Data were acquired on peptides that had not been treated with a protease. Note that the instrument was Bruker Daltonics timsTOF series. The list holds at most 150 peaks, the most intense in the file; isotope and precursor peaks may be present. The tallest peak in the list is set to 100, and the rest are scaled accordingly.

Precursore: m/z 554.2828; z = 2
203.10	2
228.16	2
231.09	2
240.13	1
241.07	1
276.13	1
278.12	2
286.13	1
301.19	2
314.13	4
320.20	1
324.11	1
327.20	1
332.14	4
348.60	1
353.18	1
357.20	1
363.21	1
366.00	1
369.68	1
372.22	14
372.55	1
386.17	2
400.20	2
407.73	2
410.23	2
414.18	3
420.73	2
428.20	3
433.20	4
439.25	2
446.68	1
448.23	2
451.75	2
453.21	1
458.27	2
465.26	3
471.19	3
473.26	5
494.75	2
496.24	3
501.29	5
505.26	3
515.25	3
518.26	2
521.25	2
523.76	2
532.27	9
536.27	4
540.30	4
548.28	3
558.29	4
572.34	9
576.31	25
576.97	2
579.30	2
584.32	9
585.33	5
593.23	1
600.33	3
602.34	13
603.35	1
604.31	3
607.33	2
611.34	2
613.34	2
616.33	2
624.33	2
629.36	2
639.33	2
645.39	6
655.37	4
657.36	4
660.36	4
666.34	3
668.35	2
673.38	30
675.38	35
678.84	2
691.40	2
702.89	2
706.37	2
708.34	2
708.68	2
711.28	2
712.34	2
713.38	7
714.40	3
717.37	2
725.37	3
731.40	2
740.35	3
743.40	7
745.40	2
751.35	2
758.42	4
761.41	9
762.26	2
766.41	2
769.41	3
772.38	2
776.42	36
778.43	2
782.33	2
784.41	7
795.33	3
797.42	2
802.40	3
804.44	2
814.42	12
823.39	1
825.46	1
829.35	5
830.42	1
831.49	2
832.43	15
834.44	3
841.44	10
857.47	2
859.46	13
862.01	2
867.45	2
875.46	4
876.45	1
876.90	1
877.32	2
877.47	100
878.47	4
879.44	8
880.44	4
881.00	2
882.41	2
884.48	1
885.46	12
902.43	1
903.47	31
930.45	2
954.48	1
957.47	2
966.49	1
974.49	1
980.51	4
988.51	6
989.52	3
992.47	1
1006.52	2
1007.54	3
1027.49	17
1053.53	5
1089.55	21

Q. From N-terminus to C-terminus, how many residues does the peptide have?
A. The peptide is 10 residues long.

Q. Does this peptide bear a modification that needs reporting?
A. None to report.

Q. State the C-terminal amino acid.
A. Tryptophan, written W.

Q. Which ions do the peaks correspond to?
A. y2 = 276.13, y4 = 448.23, y5 = 576.31, y6 = 675.38, y7 = 776.42, y8 = 877.47, y8(2+) = 439.25, y9 = 1006.52, b2 = 231.09, b3 = 332.14, b4 = 433.20, b5 = 532.27, b6 = 660.36, b7 = 761.41, b8 = 832.43, b9 = 903.47, y5-H2O = 558.29, y6-H2O = 657.36, y7-H2O = 758.42, y8-H2O = 859.46, y9-H2O = 988.51, y9-H2O(2+) = 494.75, b3-H2O = 314.13, b7-H2O = 743.40, b8-H2O = 814.42, b8-H2O(2+) = 407.73, b9-H2O = 885.46, a2 = 203.10, a8 = 804.44, internal VK = 228.16, internal KTA = 301.19, internal KTAA = 372.22, y8 iso1 = 878.47, y9-H2O iso1 = 989.52

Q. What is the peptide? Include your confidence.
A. {"TETTVKTAAW": 0.99}

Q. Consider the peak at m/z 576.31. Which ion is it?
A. m/z 576.31 is due to y5, that is, the last 5 residues (KTAAW), charge 1+.

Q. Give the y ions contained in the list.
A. y2, y4, y5, y6, y7, y8 and y9.

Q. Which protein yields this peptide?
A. Tapasin-related protein (TAPBPL, Q9BX59), residues 132 to 141.

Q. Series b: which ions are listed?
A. b2, b3, b4, b5, b6, b7, b8 and b9.